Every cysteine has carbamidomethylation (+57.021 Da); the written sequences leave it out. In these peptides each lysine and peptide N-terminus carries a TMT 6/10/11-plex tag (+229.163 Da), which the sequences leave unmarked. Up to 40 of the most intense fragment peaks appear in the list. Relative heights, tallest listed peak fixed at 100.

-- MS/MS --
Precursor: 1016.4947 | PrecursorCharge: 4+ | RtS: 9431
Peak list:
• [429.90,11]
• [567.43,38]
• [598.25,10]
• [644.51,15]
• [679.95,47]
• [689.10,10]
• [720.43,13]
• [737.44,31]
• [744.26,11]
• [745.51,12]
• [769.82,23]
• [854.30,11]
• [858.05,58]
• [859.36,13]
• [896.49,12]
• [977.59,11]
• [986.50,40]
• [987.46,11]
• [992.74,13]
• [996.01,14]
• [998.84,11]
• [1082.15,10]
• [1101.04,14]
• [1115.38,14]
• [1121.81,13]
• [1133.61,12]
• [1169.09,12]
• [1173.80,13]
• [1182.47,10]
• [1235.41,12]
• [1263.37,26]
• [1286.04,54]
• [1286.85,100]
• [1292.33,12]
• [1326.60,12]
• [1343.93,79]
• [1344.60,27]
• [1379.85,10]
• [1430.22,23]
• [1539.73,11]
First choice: EGSAFEDDDMLVSTTTSNLLLESEQSTSNLNEK
Assignment confidence: 0.60
Measured neutral mass: 4061.950 Da
Peak identities: 1169.09 (y19^2+) | 1263.37 (y21^2+) | 1326.60 (b10) | 720.43 (b11^2+) | 1235.41 (b21^2+) | 1121.81 (y8 or b19^2+)

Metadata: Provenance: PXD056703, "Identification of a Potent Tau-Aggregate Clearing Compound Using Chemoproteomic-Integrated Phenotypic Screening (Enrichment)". The origin of the sample is Homo sapiens. The sample: strain: SH-SY5Y; material: cell lysate; extract: streptavidin enrichment of probe-labelled proteins. The protease here was trypsin. The fragmentation method was CID, and the measurements were made on Orbitrap Fusion Lumos. Low-resolution MS/MS; allow 0.5 m/z on fragment masses.